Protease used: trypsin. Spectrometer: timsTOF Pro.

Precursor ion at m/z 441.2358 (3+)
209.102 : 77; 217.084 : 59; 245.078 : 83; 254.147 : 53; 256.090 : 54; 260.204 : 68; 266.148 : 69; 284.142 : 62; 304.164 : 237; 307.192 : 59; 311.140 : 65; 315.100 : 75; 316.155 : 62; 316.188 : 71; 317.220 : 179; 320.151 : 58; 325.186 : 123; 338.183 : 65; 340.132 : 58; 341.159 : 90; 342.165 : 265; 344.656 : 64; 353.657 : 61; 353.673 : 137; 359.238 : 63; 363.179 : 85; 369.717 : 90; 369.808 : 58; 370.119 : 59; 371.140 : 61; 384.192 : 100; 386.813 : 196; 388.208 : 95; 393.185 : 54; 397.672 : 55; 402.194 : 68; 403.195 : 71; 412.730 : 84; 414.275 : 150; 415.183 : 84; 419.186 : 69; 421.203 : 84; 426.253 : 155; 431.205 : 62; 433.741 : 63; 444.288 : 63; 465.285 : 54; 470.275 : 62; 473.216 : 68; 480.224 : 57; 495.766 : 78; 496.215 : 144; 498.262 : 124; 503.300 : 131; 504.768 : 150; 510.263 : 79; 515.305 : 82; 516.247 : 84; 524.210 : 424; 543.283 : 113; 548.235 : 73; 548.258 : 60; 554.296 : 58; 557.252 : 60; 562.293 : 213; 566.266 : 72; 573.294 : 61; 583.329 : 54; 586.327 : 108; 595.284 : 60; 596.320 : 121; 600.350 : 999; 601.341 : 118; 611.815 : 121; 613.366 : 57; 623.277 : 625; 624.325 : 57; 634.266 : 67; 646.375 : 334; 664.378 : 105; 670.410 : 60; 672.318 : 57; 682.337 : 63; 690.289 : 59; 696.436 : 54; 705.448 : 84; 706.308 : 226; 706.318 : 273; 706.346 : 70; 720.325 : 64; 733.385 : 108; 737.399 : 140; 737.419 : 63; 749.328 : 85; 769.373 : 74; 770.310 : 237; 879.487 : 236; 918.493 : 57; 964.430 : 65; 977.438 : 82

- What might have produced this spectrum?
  {"VVDEAAHPWGIK": 0.99}

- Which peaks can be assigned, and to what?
  y3 (317.22); y4 (503.30); y5 (600.35); y6 (737.42); y8 (879.49); y9 2+ (504.77); y11 2+ (611.82); y5-NH3 (583.33); y9-H2O 2+ (495.77)

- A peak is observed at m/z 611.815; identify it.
  m/z 611.815 is y11 2+: the last 11 residues (VDEAAHPWGIK), charge 2+.